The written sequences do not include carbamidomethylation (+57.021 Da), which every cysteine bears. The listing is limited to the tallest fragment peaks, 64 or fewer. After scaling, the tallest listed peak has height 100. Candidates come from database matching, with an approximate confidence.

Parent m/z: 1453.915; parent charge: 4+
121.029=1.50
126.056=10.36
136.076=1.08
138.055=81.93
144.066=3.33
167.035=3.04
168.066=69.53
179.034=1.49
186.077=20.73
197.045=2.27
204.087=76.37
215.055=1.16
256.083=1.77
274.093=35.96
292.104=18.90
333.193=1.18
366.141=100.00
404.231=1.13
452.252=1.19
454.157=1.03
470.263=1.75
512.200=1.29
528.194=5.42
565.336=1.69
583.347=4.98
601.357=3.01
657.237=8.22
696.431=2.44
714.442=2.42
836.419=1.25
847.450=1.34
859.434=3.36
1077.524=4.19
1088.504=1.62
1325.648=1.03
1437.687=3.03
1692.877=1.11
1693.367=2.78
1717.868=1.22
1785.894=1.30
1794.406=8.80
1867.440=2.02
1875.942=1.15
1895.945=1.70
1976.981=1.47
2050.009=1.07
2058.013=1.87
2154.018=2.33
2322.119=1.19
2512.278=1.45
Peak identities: no ion series assigned
Ranking: unknown
Neutral mass: 5811.631 Da

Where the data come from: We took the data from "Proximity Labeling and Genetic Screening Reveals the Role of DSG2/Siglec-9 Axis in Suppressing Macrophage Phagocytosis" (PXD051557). Sample origin: Homo sapiens. The sample: strain: A375 melanoma cell line; material: cells; extract: streptavidin enrichment of biotinylated proteins. The digestion used trypsin. Fragment spectra were generated by HCD and measured on Q Exactive.